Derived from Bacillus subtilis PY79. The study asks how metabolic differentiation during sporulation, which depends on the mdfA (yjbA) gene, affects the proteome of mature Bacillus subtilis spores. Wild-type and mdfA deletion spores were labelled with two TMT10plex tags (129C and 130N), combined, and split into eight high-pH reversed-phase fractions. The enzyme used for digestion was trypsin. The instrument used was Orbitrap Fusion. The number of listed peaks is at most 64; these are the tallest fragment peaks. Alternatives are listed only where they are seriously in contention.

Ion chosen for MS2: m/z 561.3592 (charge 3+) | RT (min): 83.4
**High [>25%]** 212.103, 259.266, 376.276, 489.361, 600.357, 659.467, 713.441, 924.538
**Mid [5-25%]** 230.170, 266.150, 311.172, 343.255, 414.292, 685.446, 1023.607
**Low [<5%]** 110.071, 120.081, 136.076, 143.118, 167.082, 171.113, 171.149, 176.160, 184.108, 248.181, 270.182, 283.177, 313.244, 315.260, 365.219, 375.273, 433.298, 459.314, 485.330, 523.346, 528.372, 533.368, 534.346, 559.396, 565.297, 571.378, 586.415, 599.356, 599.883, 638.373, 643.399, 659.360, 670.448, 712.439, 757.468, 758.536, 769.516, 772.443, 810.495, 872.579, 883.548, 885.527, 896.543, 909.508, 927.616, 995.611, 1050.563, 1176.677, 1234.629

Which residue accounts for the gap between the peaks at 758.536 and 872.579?
The gap comes to 114.043. The residue that fits is asparagine (N), residue mass 114.043.

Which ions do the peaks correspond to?
376.276 = y1, 489.361 = y2, 659.467 = y4, 758.536 = y5, 872.579 = y6, 343.255 = b1, 414.292 = b2, 485.330 = b3, 600.357 = b4, 713.441 = b5, 810.495 = b6, 924.538 = b7, 1023.607 = b8, 1176.677 = b10-NH3, 315.260 = a1, 685.446 = a5, 896.543 = a7, 995.611 = a8, 143.118 = internal VA-CO, 171.113 = internal VA, 184.108 = internal PN-CO, 212.103 = internal PN, 270.182 = internal VVA, 311.172 = internal PNV, 230.170 = whole tag

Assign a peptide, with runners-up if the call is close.
  [TMT6plex]-LAADIPNVVAIK[TMT6plex] (confidence 99%)

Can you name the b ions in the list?
b1, b2, b3, b4, b5, b6, b7 and b8.

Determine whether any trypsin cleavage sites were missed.
No, none.

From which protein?
4-hydroxy-tetrahydrodipicolinate synthase (dapA, Q04796), residues 152 to 163.

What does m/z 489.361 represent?
m/z 489.361 is labelled y2, which refers to the last 2 residues (IK), charge 1+.